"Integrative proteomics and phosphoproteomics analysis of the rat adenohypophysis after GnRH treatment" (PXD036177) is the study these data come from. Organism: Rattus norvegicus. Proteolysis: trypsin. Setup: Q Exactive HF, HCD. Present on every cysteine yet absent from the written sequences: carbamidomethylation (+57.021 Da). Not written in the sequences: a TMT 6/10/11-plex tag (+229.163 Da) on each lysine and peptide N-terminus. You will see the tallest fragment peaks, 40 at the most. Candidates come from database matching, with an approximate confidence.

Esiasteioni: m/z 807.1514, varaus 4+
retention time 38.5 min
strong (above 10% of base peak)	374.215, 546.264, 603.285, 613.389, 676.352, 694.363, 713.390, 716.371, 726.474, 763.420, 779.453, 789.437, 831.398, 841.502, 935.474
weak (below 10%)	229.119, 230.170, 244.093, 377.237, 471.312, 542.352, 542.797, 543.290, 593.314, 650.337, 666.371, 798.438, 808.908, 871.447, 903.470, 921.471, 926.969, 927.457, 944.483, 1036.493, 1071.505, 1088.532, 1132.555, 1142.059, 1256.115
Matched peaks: 229.119: int. LD | 230.170: tag ion | 244.093: int. NE | 374.215: y4 | 471.312: b2 | 542.352: b3 | 546.264: y6 | 603.285: y7 | 613.389: b4 | 713.390: b12²⁺ | 716.371: y8 | 726.474: b5 | 831.398: y9 | 841.502: b6 | 927.457: y10-NH3 | 935.474: b16²⁺ | 944.483: y10 | 1071.505: y23²⁺ | 1088.532: y12 | 1132.555: b21-H2O²⁺
Proposed sequence: LQAALDNEAGGRPAM(ox)EPGNGSLDLGGDAAGR
Est. probability: 0.99
Alternative assignments: none found
Mods: oxidation on M15 | Formula: C129[13C]4H218N41[15N]O49S | Precursor mass error: +2.5 ppm | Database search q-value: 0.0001 | Order taken from the database: L1-Q2, N7-E8, A9-R12, P13-E16, P17-N19, G20-S21, G26-D27, A28-R31